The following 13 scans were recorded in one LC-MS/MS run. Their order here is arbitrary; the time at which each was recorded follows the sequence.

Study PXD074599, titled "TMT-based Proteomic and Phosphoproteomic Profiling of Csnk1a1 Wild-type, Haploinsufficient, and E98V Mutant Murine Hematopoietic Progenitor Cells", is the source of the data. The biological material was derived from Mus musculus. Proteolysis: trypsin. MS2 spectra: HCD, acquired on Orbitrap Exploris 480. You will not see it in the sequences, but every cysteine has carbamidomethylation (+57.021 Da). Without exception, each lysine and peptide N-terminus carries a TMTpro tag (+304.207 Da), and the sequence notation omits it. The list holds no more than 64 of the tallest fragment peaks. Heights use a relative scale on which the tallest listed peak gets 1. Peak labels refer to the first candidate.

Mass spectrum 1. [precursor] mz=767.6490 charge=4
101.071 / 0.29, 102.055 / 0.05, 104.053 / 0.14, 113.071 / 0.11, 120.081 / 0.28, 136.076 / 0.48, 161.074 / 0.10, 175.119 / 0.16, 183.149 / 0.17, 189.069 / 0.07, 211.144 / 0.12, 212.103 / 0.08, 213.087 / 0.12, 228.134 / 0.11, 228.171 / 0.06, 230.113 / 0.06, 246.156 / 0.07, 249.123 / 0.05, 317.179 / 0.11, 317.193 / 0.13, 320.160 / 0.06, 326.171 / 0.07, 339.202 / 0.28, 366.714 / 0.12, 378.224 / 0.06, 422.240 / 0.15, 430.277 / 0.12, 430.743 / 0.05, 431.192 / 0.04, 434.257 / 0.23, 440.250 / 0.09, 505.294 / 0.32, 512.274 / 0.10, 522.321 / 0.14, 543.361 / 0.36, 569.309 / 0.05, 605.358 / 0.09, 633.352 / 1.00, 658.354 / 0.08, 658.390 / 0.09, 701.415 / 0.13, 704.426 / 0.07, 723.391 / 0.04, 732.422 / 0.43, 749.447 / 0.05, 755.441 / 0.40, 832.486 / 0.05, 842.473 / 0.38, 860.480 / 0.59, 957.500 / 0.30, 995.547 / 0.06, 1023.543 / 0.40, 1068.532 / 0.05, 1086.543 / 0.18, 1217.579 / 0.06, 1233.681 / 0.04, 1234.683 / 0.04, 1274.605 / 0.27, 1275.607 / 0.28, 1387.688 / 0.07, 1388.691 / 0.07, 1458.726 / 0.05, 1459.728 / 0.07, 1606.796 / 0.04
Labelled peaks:
101.071: immonium Q
102.055: immonium E
104.053: immonium M
120.081: immonium F
136.076: immonium Y
161.074: int GM-CO
175.119: y1
183.149: int PL-CO
189.069: int GM
211.144: int PL
212.103: int QT-H2O
213.087: int PD
228.134: int QV
230.113: int QT
246.156: y2
249.123: int TF
317.193: y3
320.160: int TFA
326.171: int PDL
339.202: int PLQ
378.224: y7^2
430.277: y4
431.192: int IGME
434.257: b1
440.250: int PLQT
505.294: b2
543.361: y5
605.358: a3
633.352: b3
658.354: int PLQTFA
658.390: y6
704.426: a4
732.422: b4
755.441: y7
832.486: a5
842.473: y8
860.480: b5
957.500: y9
995.547: a6
1023.543: b6
1068.532: y10-H2O
1086.543: y10
1217.579: y11
1233.681: b8
1234.683: b8+i
1274.605: y12
1275.607: y12+i
1387.688: y13
1388.691: y13+i
1458.726: y14
1459.728: y14+i
Best match: EAQVQYPLQTFAIGMEDSPDLLAAR (prob. 0.99)
Retention time: 20.0 min

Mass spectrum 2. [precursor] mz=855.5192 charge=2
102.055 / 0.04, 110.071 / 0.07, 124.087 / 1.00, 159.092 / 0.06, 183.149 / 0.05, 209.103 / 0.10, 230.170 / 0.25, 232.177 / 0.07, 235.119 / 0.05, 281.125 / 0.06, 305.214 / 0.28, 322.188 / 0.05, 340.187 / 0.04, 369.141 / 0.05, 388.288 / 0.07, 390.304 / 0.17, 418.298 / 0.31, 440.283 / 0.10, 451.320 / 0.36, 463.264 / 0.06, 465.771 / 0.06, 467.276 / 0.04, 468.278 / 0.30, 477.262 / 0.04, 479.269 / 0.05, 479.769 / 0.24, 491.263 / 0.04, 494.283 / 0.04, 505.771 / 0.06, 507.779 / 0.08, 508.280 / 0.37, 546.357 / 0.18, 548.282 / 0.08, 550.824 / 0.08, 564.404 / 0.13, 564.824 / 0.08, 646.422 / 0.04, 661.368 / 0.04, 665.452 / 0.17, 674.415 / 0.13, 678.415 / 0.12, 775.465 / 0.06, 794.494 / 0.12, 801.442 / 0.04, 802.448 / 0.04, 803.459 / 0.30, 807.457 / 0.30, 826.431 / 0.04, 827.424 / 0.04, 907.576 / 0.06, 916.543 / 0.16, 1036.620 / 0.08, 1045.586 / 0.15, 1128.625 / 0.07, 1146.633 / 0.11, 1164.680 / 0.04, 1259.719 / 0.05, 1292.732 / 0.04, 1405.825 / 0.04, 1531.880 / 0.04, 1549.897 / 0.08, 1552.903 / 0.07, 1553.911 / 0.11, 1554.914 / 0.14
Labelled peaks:
102.055: immonium E
305.214: whole tag
390.304: a1
418.298: b1
451.320: y1
546.357: b2
564.404: y2
646.422: a3
665.452: y3
674.415: b3
775.465: a4
794.494: y4
803.459: b4
907.576: y5
916.543: b5
1036.620: y6
1045.586: b6
1128.625: b7-H2O
1146.633: b7
1164.680: y7
1259.719: b8
1292.732: y8
Best match: LQQEIETLK (prob. 0.99)
Retention time: 15.4 min

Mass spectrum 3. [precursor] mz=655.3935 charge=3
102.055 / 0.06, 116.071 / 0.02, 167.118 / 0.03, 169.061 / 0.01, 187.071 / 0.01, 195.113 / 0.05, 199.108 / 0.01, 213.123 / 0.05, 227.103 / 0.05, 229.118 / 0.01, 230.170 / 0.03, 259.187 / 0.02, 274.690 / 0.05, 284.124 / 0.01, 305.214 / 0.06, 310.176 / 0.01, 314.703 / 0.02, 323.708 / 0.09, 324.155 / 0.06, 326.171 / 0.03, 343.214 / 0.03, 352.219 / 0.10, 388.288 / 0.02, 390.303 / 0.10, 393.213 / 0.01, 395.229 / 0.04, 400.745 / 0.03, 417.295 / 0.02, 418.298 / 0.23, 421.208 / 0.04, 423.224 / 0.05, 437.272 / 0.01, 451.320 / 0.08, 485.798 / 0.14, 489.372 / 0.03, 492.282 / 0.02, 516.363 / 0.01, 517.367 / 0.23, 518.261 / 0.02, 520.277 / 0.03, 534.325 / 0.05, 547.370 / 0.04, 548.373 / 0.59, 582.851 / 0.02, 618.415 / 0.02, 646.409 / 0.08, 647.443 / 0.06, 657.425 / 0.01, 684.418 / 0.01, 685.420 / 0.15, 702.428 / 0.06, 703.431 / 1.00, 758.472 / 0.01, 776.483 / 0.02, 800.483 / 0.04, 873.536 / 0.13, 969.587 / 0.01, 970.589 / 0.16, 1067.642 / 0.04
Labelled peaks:
102.055: immonium E
167.118: int PP-CO
169.061: int EG-H2O
187.071: int EG
195.113: int PP
199.108: int PE-CO
227.103: int PE
229.118: int VE
274.690: y2^2
284.124: int EGP
305.214: whole tag
324.155: int PPE
326.171: int PEV
390.303: a1
418.298: b1
421.208: int PPPE
423.224: int PPEV
437.272: y5^2
451.320: y1
485.798: y6^2
489.372: a2
517.367: b2
518.261: int PPPPE
520.277: int PPPEV
534.325: y7^2
548.373: y2
582.851: y8^2
618.415: a3
646.409: b3
647.443: y3
685.420: b4-H2O
703.431: b4
758.472: y4-H2O
776.483: y4
800.483: b5
873.536: y5
970.589: y6
1067.642: y7
Best match: LVEGPPPPPEVPK (prob. 0.99)
Retention time: 14.6 min

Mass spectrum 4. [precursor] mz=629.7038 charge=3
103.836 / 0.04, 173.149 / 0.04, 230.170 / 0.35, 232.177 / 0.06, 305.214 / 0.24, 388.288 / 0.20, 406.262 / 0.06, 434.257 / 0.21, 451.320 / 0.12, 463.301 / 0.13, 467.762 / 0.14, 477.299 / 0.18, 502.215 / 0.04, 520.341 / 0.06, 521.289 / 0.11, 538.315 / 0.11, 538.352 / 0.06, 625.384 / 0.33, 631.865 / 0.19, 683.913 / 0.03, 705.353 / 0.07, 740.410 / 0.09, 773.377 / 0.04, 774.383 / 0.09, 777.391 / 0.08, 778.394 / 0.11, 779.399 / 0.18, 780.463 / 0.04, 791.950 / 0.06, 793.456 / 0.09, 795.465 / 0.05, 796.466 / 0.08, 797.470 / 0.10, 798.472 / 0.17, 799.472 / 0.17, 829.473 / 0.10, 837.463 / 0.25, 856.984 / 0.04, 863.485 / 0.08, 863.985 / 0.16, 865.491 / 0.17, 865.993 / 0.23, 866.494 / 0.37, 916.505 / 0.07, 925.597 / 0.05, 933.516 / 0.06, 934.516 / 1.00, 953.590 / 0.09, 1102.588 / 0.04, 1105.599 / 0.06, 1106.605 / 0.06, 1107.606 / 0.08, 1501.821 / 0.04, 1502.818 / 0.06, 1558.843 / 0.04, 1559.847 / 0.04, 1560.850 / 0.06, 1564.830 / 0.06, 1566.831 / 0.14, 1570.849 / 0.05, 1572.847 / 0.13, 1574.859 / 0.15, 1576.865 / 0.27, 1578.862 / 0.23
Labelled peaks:
305.214: whole tag
406.262: a1
434.257: b1
451.320: y1
467.762: y6^2
477.299: b3^2
520.341: y2-H2O
521.289: b2
538.352: y2
625.384: y3
631.865: b6^2
683.913: y7^2
740.410: y4
837.463: y5
916.505: y6-H2O
925.597: a3
934.516: y6
953.590: b3
Best match: ESKPPDSSK (prob. 0.99)
Retention time: 6.3 min

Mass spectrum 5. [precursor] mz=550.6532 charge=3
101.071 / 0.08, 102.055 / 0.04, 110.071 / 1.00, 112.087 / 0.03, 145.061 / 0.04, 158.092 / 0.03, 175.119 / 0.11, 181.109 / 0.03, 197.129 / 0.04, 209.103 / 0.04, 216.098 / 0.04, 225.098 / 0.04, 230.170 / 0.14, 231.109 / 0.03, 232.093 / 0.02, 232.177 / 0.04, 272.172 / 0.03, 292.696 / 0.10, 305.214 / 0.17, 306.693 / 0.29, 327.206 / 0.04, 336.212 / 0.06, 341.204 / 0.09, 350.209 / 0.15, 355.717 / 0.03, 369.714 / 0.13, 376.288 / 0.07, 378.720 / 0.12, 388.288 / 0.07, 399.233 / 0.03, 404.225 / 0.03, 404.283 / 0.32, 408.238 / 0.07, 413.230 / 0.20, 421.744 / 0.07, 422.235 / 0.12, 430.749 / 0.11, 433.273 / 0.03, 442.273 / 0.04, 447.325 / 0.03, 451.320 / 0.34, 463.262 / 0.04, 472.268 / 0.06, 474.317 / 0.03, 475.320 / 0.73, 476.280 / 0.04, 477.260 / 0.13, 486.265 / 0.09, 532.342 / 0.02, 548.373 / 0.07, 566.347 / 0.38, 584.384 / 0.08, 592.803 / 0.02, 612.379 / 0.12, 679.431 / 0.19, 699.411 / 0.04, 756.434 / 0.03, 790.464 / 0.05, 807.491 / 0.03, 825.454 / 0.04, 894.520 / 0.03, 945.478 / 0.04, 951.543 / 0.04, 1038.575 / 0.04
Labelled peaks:
101.071: immonium Q
110.071: immonium H
145.061: int SG
181.109: int AH-CO
209.103: int AH
216.098: int SQ
225.098: int HS
232.093: int SGS
305.214: whole tag
306.693: b3^2
341.204: b4-H2O^2
350.209: b4^2
369.714: b5-H2O^2
376.288: a1
378.720: b5^2
404.283: b1
413.230: b6-H2O^2
422.235: b6^2
447.325: a2
451.320: y1
475.320: b2
476.280: y6^2
477.260: b7-H2O^2
486.265: b7^2
566.347: y2
584.384: a3
612.379: b3
679.431: y3
699.411: b4
756.434: b5
790.464: y4-NH3
807.491: y4
825.454: b6-H2O
894.520: y5
951.543: y6
1038.575: y7
Best match: VAHSGSQIDK (prob. 0.99)
Retention time: 6.5 min

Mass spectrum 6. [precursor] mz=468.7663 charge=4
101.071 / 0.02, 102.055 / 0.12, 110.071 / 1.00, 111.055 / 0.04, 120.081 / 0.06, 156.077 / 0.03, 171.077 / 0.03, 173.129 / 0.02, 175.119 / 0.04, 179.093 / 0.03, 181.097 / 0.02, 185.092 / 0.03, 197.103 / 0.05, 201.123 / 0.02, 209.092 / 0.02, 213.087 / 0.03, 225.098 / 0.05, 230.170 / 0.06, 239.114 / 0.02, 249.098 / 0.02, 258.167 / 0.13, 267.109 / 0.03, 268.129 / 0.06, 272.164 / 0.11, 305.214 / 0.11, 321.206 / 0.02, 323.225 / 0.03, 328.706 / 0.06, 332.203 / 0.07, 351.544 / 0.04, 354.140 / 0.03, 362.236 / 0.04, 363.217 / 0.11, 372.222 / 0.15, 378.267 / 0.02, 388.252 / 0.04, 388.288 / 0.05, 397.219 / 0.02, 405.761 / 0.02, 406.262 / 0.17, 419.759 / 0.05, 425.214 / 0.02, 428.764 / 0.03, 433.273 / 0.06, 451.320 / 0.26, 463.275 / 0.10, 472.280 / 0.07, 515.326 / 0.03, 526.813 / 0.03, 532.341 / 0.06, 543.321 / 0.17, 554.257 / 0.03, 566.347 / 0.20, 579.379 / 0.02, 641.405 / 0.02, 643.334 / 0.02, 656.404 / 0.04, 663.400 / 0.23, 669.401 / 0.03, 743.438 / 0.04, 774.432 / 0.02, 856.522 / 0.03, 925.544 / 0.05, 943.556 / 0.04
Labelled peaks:
102.055: immonium E
110.071: immonium H
173.129: int LS-CO
185.092: int PD-CO
197.103: int SH-CO
201.123: int LS
213.087: int PD
225.098: int SH
239.114: int HE-CO
249.098: int HE-H2O
267.109: int HE
272.164: b2^2
305.214: whole tag
328.706: b3^2
332.203: y3^2
354.140: int SHE
363.217: b4-H2O^2
372.222: b4^2
378.267: a1
406.262: b1
419.759: b5-H2O^2
425.214: int SLSH
428.764: b5^2
451.320: y1
463.275: b6-H2O^2
472.280: b6^2
515.326: a2
543.321: b2
566.347: y2
656.404: b3
663.400: y3
743.438: b4
774.432: y4-H2O
856.522: b5
925.544: b6-H2O
943.556: b6
Best match: THLSLSHEPDK (prob. 0.99)
Retention time: 7.6 min

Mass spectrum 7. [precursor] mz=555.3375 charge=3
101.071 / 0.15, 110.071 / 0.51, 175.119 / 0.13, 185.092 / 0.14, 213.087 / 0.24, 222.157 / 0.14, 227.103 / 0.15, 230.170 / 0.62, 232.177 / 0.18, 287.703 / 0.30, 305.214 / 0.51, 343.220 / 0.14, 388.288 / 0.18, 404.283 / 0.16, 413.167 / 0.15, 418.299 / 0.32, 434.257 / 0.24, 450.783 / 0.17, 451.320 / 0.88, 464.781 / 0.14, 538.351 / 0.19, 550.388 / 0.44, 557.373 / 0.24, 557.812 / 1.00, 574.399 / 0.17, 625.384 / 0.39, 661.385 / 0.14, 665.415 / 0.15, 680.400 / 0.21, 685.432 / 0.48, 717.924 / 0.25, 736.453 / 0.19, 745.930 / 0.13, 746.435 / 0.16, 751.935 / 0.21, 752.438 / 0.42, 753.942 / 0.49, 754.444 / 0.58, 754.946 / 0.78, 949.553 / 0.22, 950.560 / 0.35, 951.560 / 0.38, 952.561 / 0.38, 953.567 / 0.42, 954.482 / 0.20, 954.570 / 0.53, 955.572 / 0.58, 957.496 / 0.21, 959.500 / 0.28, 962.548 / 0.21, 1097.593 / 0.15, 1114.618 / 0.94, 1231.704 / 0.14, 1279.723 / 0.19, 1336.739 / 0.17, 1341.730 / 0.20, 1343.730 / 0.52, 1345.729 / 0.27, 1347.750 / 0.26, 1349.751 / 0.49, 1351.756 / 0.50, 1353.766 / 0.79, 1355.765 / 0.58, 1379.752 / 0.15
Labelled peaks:
101.071: immonium Q
287.703: b2^2
305.214: whole tag
343.220: b3-NH3^2
413.167: int PEAD
418.299: b1
451.320: y1
464.781: b5^2
550.388: y2
557.373: b2-NH3
557.812: b7^2
574.399: b2
665.415: y3
685.432: b3-NH3
736.453: y4
962.548: y6
1097.593: b7-NH3
1114.618: b7
Best match: IRQPEADVK (prob. 0.99)
Retention time: 8.2 min

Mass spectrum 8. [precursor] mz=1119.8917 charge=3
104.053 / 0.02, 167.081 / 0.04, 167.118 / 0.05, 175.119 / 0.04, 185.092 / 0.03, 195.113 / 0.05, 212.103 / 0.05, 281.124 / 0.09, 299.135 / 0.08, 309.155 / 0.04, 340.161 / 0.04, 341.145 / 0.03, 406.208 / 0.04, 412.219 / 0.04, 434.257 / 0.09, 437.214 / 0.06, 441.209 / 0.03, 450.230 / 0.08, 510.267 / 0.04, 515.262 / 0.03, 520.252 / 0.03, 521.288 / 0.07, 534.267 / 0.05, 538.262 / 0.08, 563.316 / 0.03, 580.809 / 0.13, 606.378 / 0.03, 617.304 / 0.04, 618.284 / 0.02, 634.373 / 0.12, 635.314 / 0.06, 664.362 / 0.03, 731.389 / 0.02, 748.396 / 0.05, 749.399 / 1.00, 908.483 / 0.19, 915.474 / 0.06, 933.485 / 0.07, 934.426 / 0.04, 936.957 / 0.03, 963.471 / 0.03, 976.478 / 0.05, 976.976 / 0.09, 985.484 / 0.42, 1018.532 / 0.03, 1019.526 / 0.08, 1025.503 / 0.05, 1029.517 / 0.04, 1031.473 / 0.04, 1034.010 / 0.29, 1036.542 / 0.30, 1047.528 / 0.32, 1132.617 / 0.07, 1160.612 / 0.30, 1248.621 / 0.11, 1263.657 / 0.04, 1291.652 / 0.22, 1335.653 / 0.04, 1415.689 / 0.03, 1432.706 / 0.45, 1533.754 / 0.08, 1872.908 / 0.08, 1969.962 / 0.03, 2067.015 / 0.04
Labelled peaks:
104.053: immonium M
167.081: int PS-H2O
167.118: int PP-CO
175.119: y1
185.092: int PS
195.113: int PP
212.103: int PN
281.124: int PSN-H2O
299.135: int PSN
309.155: int PPN
340.161: int PNQ
341.145: int PDQ
406.208: int PPPN
412.219: int PSNL
434.257: b1
437.214: int PPNQ
441.209: int PNQT
450.230: y4
521.288: b2
534.267: int PPPNQ
538.262: int PPNQT
563.316: y5
606.378: a3
634.373: b3
635.314: int PPPNQT
664.362: y6
731.389: b4-H2O
749.399: b4
908.483: y8
915.474: b6-H2O
933.485: b6
936.957: y17^2
976.478: y18-H2O^2
976.976: y18-NH3^2
985.484: y18^2
1018.532: y9-H2O
1019.526: a7
1025.503: y19-NH3^2
1029.517: b7-H2O
1034.010: y19^2
1036.542: y9
1047.528: b7
1132.617: a8
1160.612: b8
1248.621: y11
1263.657: a9
1291.652: b9
1335.653: y12
1415.689: y13-NH3
1432.706: y13
1533.754: y14
1872.908: y17
1969.962: y18
2067.015: y19
Best match: ESLDPSNLMPPPNQTPSPDQPFTLSTSR (prob. 0.99)
Retention time: 16.9 min

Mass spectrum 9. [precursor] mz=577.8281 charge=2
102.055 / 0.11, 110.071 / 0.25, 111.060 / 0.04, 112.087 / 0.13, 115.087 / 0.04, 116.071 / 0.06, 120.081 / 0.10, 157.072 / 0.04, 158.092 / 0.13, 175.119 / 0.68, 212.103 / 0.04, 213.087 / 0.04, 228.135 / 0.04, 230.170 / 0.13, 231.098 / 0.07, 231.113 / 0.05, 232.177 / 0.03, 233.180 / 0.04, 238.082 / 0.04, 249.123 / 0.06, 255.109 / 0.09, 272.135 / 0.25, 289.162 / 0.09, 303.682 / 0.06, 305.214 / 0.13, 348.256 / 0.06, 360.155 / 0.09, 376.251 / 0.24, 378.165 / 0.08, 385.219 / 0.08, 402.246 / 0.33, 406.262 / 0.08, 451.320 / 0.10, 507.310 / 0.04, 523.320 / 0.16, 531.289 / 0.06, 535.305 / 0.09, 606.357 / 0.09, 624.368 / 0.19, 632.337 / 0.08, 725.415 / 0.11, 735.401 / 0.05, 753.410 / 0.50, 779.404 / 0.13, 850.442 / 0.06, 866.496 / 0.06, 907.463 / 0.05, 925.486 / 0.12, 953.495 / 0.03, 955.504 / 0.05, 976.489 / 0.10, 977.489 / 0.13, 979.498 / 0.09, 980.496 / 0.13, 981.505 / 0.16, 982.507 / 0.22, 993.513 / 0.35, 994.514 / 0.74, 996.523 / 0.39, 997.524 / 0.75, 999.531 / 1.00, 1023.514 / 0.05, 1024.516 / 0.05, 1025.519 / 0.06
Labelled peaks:
102.055: immonium E
112.087: immonium R-NH3
120.081: immonium F
158.092: y1-NH3
175.119: y1
272.135: y2-NH3
289.162: y2
305.214: whole tag
348.256: a1
360.155: int FTE-H2O
376.251: b1
378.165: int FTE
385.219: y3-NH3
402.246: y3
523.320: b2
531.289: y4
606.357: b3-H2O
624.368: b3
632.337: y5
725.415: a4
735.401: b4-H2O
753.410: b4
779.404: y6
866.496: b5
Best match: AFTEINR (prob. 0.99)
Retention time: 10.0 min

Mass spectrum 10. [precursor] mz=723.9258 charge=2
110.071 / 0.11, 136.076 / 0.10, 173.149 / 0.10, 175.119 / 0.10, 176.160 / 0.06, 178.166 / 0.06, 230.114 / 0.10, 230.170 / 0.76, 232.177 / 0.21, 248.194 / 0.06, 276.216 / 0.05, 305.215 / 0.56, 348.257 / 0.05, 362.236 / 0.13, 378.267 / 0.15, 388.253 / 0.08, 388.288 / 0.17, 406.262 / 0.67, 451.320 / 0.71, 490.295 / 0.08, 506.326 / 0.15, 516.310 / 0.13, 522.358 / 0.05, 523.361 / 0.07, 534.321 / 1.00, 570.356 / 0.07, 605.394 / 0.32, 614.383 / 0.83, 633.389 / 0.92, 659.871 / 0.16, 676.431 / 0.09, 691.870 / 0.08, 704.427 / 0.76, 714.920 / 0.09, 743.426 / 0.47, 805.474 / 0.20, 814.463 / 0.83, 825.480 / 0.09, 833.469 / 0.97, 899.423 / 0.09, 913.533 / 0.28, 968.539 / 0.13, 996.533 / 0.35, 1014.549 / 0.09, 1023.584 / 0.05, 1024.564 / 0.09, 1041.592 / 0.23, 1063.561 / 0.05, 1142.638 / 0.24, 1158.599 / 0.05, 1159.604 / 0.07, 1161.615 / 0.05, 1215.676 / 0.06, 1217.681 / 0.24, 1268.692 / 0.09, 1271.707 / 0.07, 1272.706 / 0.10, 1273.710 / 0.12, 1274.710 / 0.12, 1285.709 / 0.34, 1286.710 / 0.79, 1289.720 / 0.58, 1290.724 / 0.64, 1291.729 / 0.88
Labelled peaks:
136.076: immonium Y
305.215: whole tag
378.267: a1
406.262: b1
451.320: y1
506.326: a2
516.310: b2-H2O
534.321: b2
605.394: a3
614.383: y2
633.389: b3
676.431: a4
704.427: b4
714.920: precursor-H2O^2
743.426: y3
805.474: a5
814.463: y4
833.469: b5
913.533: y5
968.539: a6
996.533: b6
1023.584: y6-H2O
1024.564: y6-NH3
1041.592: y6
Best match: TQVAEYK (prob. 0.99)
Retention time: 9.2 min

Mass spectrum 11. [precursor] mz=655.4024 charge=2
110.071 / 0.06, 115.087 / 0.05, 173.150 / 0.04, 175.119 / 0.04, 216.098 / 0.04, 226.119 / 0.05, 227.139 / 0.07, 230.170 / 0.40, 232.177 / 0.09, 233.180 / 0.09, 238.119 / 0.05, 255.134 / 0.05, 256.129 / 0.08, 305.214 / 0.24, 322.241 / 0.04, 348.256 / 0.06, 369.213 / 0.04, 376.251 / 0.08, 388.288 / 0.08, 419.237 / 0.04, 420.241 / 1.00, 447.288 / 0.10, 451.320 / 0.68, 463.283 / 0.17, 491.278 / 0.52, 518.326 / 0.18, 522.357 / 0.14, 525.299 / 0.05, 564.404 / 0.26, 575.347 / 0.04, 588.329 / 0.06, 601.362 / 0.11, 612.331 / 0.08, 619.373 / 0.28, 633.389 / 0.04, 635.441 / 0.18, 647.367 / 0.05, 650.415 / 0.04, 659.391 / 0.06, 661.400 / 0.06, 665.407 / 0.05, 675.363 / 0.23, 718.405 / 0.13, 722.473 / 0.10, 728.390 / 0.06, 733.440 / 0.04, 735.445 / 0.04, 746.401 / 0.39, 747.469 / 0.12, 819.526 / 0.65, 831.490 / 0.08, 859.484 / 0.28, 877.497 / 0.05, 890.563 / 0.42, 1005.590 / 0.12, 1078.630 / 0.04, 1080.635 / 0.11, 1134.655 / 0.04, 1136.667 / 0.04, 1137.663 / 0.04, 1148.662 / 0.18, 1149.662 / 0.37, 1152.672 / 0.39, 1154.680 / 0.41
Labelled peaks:
238.119: int APS-H2O
256.129: int APS
305.214: whole tag
369.213: int PSAL
420.241: b1
451.320: y1
463.283: a2
491.278: b2
564.404: y2
588.329: b3
635.441: y3
647.367: a4
675.363: b4
718.405: a5
722.473: y4
728.390: b5-H2O
746.401: b5
819.526: y5
831.490: a6
859.484: b6
890.563: y6
Best match: DAPSALK (prob. 0.99)
Retention time: 9.6 min

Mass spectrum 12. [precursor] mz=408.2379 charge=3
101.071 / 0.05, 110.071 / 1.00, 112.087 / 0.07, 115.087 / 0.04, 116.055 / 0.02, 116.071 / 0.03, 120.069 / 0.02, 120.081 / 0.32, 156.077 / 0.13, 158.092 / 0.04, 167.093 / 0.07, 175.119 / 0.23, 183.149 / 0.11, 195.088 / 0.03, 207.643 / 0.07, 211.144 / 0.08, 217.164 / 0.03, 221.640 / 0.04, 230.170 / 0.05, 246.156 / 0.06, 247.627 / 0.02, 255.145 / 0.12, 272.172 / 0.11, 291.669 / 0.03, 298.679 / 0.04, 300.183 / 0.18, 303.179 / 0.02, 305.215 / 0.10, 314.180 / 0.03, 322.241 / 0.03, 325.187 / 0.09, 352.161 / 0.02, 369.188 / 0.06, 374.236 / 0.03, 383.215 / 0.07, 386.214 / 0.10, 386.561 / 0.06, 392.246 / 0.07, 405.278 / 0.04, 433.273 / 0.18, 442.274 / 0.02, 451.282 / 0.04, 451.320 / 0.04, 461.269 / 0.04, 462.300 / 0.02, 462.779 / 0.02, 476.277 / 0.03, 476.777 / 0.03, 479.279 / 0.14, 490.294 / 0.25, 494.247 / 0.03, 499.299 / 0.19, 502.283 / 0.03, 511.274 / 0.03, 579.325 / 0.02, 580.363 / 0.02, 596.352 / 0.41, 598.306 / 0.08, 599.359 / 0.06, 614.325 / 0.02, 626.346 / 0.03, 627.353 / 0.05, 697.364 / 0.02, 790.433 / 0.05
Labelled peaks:
101.071: immonium Q
110.071: immonium H
112.087: immonium R-NH3
158.092: y1-NH3
167.093: int GH-CO
175.119: y1
183.149: int PL-CO
195.088: int GH
211.144: int PL
255.145: y2-NH3
272.172: y2
298.679: y5^2
305.215: whole tag
314.180: b3^2
325.187: int PLN
369.188: y3-NH3
386.214: y3
405.278: a1
433.273: b1
462.300: a2
490.294: b2
499.299: y4
579.325: y5-NH3
596.352: y5
599.359: a3
627.353: b3
790.433: y7
Best match: QGHPLNPR (prob. 0.99)
Retention time: 3.9 min

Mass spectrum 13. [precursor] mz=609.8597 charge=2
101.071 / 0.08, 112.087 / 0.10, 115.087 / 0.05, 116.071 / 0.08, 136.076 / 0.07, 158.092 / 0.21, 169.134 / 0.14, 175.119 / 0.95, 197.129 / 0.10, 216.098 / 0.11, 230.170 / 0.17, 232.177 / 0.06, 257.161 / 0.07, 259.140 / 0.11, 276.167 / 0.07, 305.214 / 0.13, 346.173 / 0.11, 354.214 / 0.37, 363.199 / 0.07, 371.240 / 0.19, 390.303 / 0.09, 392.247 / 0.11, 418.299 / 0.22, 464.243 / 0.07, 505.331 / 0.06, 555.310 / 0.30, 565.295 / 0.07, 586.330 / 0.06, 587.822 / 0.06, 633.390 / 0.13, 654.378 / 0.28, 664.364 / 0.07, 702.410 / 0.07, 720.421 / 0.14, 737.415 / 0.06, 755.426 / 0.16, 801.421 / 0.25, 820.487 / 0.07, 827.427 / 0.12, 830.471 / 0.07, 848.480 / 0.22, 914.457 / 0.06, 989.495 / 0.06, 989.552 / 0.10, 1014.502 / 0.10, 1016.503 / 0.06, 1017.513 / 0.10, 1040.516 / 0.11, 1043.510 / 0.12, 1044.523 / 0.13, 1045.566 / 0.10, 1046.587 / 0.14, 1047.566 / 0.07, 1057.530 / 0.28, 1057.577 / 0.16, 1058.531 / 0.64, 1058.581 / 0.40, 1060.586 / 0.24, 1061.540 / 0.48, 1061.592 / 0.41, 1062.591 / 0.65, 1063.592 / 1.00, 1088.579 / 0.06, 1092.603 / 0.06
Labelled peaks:
101.071: immonium Q
112.087: immonium R-NH3
158.092: y1-NH3
175.119: y1
257.161: y2-NH3
305.214: whole tag
354.214: y3-NH3
371.240: y3
390.303: a1
418.299: b1
505.331: b2
586.330: y5
633.390: b3
702.410: b4-H2O
720.421: b4
801.421: y7
820.487: a5
830.471: b5-H2O
848.480: b5
Best match: ISQSQPVR (prob. 0.98)
Retention time: 6.5 min